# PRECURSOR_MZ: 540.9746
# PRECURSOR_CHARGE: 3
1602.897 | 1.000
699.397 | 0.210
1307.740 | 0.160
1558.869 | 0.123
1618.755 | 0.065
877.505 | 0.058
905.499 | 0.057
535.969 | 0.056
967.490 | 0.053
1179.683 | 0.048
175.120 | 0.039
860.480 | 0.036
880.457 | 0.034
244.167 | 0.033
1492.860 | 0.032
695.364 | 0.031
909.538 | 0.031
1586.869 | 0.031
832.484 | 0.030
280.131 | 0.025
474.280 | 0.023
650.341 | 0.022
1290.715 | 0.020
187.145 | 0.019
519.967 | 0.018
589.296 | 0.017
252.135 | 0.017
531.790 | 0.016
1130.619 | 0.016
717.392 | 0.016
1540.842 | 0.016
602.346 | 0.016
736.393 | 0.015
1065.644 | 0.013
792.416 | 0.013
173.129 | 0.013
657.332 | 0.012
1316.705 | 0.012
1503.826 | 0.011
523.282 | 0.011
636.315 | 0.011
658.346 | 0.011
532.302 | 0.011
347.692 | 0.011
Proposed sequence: QK[Carbamidomethyl]QNRPIPQWIR [0.75] / [Carbamidomethyl]-QKQNRPIPQWIR [0.10]
Too few site-determining ions to place the modification firmly.
Measured neutral mass: 1619.902 Da
Marked peaks for the leading candidate:
* 699.397 = y5
* 1307.740 = y10
* 905.499 = b7-NH3
* 1179.683 = y9
* 175.120 = y1
* 1492.860 = y11
* 695.364 = b5-NH3
* 909.538 = y7
* 474.280 = y3
* 1290.715 = y10-NH3
* 1130.619 = b9-NH3
* 602.346 = y4
* 1065.644 = y8
* 792.416 = b6-NH3
* 1316.705 = b10-NH3
* 347.692 = b5-H2O 2+

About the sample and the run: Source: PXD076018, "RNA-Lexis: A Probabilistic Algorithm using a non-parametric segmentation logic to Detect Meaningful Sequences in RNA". Species of origin: Homo sapiens. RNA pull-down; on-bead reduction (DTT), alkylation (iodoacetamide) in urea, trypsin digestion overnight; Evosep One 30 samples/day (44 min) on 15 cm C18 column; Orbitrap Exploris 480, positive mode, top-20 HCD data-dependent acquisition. Enzymatic digestion was performed using trypsin. MS used: Orbitrap Exploris 480. Multiply charged fragments may be listed at their singly charged m/z, since the data were charge-deconvoluted.